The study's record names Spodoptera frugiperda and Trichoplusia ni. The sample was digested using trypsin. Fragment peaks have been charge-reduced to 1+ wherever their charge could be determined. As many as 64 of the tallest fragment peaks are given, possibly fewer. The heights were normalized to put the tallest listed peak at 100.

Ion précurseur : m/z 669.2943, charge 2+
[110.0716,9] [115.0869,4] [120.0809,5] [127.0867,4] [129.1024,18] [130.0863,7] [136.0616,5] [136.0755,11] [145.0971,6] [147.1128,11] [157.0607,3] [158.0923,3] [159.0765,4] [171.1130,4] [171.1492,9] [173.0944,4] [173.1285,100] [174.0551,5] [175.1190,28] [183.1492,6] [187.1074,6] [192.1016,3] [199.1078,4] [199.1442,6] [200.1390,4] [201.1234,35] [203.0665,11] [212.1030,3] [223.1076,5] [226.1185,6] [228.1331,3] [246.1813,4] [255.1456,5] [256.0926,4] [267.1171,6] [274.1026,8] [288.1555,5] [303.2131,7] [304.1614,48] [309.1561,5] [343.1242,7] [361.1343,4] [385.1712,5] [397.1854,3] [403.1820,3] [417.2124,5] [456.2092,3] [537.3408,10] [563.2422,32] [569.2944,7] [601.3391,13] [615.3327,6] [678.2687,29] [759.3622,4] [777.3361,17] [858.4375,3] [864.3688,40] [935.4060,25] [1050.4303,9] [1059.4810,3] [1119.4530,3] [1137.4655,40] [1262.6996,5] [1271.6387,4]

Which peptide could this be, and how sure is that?
1. SLSDASVDSGDER: 0.99

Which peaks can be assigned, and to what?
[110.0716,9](?) [115.0869,4](?) [120.0809,5](?) [127.0867,4](?) [129.1024,18](?) [130.0863,7](?) [136.0616,5](?) [136.0755,11](?) [145.0971,6](?) [147.1128,11](?) [157.0607,3](?) [158.0923,3](y1-NH3) [159.0765,4](int AS) [171.1130,4](?) [171.1492,9](?) [173.0944,4](?) [173.1285,100](a2) [174.0551,5](?) [175.1190,28](y1) [183.1492,6](?) [187.1074,6](int SV) [192.1016,3](?) [199.1078,4](?) [199.1442,6](?) [200.1390,4](?) [201.1234,35](b2) [203.0665,11](int SD) [212.1030,3](?) [223.1076,5](?) [226.1185,6](?) [228.1331,3](?) [246.1813,4](?) [255.1456,5](?) [256.0926,4](int SDA-H2O) [267.1171,6](?) [274.1026,8](int SDA) [288.1555,5](b3) [303.2131,7](?) [304.1614,48](y2) [309.1561,5](?) [343.1242,7](?) [361.1343,4](int SDAS) [385.1712,5](b4-H2O) [397.1854,3](?) [403.1820,3](b4) [417.2124,5](?) [456.2092,3](b5-H2O) [537.3408,10](?) [563.2422,32](y5) [569.2944,7](?) [601.3391,13](?) [615.3327,6](?) [678.2687,29](y6) [759.3622,4](?) [777.3361,17](y7) [858.4375,3](?) [864.3688,40](y8) [935.4060,25](y9) [1050.4303,9](y10) [1059.4810,3](?) [1119.4530,3](y11-H2O) [1137.4655,40](y11) [1262.6996,5](?) [1271.6387,4](?)

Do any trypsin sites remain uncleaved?
Zero.

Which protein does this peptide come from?
Protein split ends-like isoform X1 (LOC118271764, A0A9R0ET94, Spodoptera frugiperda), residues 3576 to 3588; it is shared, with other genes numbering 2.